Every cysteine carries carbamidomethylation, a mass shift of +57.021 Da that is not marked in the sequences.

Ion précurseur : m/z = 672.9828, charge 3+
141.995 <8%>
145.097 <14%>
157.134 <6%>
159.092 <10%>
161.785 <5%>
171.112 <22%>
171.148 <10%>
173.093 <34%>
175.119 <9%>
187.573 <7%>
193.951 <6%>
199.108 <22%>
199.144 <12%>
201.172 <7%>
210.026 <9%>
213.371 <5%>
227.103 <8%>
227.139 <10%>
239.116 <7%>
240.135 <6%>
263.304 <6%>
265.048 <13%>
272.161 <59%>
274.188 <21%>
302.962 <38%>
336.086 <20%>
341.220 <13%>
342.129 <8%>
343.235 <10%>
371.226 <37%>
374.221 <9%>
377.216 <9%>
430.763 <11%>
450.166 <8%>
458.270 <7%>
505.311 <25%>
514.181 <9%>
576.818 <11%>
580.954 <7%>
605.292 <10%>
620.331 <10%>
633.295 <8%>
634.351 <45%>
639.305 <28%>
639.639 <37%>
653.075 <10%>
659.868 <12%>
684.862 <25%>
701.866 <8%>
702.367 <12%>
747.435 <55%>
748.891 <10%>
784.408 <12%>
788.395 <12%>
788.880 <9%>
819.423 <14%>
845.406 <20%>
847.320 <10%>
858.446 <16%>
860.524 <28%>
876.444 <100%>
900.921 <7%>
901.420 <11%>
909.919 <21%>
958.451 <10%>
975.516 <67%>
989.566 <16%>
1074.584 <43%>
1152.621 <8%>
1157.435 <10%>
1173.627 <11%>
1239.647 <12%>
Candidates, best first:
- TPEDGDYSYEIIEKTTR [99%]
Modified residues: none
Chemical formula: C87H133N21O34
Calculated mass: 2015.9324 Da
Backbone bonds with an ion: 13 of 16
Precursor neutral mass: 2015.927 Da
Fragment matches: 171.11 -> a(2); 175.12 -> y(1); 199.11 -> b(2); 342.13 -> internal-PED; 374.22 -> y(6)++; 377.22 -> y(3); 430.76 -> y(7)++; 505.31 -> y(4); 514.18 -> internal-PEDGD; 576.82 -> y(9)++; 620.33 -> y(10)++; 634.35 -> y(5); 639.31 -> y(16)+++; 639.64 -> y(16)+++ isotope; 701.87 -> y(11)++; 702.37 -> y(11)++ isotope; 747.44 -> y(6); 845.41 -> y(14)++; 847.32 -> b(8)-H2O; 860.52 -> y(7); 900.92 -> y(15)-H2O++; 901.42 -> y(15)-NH3++; 909.92 -> y(15)++; 958.45 -> y(16)++; 989.57 -> y(8); 1152.62 -> y(9); 1157.44 -> b(10); 1239.65 -> y(10)
Probable second peptide in the scan: TAVVVGTITDDVR/2 at m/z 673.37, with 173.09 -> b(2); 272.16 -> b(3); 274.19 -> y(2); 371.23 -> b(4); 605.29 -> y(5); 819.42 -> y(7); 876.44 -> y(8); 975.52 -> y(9); 1074.58 -> y(10)

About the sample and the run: The sample was prepared from Homo sapiens. Recorded for this sample: strain: HEK293; material: cells; extract: FLAG immunoprecipitation. Protein digestion was performed with trypsin. The measurements used Q Exactive HF as the mass spectrometer and HCD for fragmentation.